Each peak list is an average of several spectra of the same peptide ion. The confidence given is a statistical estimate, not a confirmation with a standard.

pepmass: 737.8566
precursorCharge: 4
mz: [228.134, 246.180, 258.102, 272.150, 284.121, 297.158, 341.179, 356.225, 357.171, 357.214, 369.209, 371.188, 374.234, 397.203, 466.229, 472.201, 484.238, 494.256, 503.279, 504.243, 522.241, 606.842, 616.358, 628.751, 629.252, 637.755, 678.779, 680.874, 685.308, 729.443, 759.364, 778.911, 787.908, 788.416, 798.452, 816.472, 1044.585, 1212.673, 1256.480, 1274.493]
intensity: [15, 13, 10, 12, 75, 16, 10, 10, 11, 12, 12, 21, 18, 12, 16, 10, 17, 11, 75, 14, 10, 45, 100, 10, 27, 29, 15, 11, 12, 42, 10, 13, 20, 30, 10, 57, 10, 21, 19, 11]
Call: LGTSYYTDDGNSVQ[+0.9840]SFPADLSLLEQVK
P(correct): 95%
Chemical formula: C130H198N30O48; Bond coverage: 13 of 26
Annotated peaks:
ion	m/z
y2	246.180
y3	374.234
y4	503.279
y5	616.358
y6	729.443
y7	816.472
y9	1044.585
y11	1212.673
y11++	606.842
y14++	788.416
b3	272.150
b5	522.241
b6	685.308
b12	1274.493
y3-NH3	357.214
y6-H2O++	356.225
y7-H2O	798.452
b4-H2O	341.179
b5-H2O	504.243
b12-H2O	1256.480
a5	494.256
internal-QV	228.134
internal-EQ	258.102
internal-PAD	284.121
internal-EQV	357.171
internal-LEQ	371.188
internal-PADL	397.203
internal-PADLS	484.238

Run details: The biological material was derived from Zea mays. Frag. method: CID.